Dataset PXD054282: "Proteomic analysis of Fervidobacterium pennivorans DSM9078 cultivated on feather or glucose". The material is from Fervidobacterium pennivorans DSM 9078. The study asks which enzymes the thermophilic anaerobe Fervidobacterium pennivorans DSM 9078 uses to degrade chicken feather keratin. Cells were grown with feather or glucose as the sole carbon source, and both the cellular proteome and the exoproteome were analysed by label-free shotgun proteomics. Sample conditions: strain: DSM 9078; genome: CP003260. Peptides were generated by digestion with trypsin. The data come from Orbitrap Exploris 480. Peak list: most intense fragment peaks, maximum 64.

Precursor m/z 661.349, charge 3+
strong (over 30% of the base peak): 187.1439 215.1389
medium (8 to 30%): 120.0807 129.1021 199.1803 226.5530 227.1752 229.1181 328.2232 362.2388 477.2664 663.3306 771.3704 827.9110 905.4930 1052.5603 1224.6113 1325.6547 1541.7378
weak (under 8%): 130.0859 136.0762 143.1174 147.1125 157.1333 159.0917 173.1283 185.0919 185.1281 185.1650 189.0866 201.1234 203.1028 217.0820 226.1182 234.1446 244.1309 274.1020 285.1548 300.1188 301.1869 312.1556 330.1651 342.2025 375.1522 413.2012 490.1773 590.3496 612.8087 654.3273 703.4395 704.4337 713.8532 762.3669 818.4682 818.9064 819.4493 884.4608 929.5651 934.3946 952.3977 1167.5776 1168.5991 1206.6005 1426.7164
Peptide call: TLIIDTTGDFSDLIDKSK
Match confidence: high
Molecular formula: C87H144N20O32; Monoisotopic mass: 1981.0256 Da; Share of listed intensity explained: 87%; Cleavages seen: 16 of 17; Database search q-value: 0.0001; From protein: Uncharacterized protein involved in exopolysaccharide biosynthesis (Ferpe_0101, H9U9S0); Location: 550-567
Assigned peaks:
120.08,imm. F
129.10,y1-18
130.09,y1-17
147.11,y1
185.09,internal-TT-18
187.14,a2
189.09,internal-DT-28
199.18,internal-LI-28
201.12,internal-ID-28
203.10,internal-TT
215.14,b2
217.08,internal-DT
227.18,internal-LI
229.12,internal-ID
234.14,y2
244.13,internal-DK
274.10,internal-TGD
312.16,internal-IDT-18
328.22,b3
330.17,internal-IDT
342.20,internal-IID
362.24,y3
375.15,internal-DTTG
477.27,y4
590.35,y5
612.81,y11^2
654.33,y12-18^2
663.33,y12^2
703.44,y6
713.85,y13^2
762.37,y14-18^2
771.37,y14^2
818.47,y7
818.91,y15-18^2
827.91,y15^2
884.46,y16^2
905.49,y8
1052.56,y9
1167.58,y10
1206.60,y11-18
1224.61,y11
1325.65,y12
1426.72,y13
1541.74,y14